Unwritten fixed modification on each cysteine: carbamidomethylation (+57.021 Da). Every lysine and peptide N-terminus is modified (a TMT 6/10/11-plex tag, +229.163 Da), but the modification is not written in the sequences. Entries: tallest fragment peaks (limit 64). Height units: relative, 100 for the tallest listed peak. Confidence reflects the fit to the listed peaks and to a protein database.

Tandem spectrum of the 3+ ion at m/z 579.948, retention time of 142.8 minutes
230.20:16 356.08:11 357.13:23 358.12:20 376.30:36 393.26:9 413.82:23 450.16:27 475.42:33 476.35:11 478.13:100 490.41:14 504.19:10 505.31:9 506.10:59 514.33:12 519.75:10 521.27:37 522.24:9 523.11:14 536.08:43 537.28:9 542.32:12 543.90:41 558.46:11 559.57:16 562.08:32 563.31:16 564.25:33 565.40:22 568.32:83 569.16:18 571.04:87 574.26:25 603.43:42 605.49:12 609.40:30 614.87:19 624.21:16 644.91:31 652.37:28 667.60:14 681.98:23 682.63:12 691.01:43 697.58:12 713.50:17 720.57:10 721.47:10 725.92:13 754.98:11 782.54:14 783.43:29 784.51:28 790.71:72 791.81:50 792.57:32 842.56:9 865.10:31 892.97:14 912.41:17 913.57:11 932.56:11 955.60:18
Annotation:
450.16: y3 +CDR
521.27: y4 +A
652.37: y5 +M
783.43: y6 +M
912.41: y7 +E
691.01: y11²⁺
713.50: b5
413.82: b6²⁺ +L
955.60: b7 +E
478.13: b7²⁺
543.90: b8²⁺ +M
609.40: b9²⁺ +M
644.91: b10²⁺ +A
782.54: b12²⁺ +CD
574.26: precursor-H2O³⁺
522.24: y4+i
913.57: y7+i
Sequence: AGQNLLEMMACDR [0.90]
Calculated mass: 1736.8211 Da; Share of listed intensity explained: 31%; Bonds covered: 8 of 12; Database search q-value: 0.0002; Observed mass: 1736.822 Da; Stretches of unproven order: A1-G2, Q3-L5, C11-D12

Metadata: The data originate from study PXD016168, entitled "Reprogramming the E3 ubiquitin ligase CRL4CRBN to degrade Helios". This sample is of Homo sapiens origin. The sample: run type: fraction series; strain: Jurkat; material: cells; health: T-cell acute lymphoblastic leukemia cell line; time: 4 hours; tmt channels: vehicle (DMSO) x3, ALV1 1 µM, ALV2 1 µM; fraction: 15. The proteins had been digested by trypsin. For these measurements the instrument was Orbitrap Fusion Lumos and fragmentation was done by CID. Fragment m/z values are accurate only to about 0.5.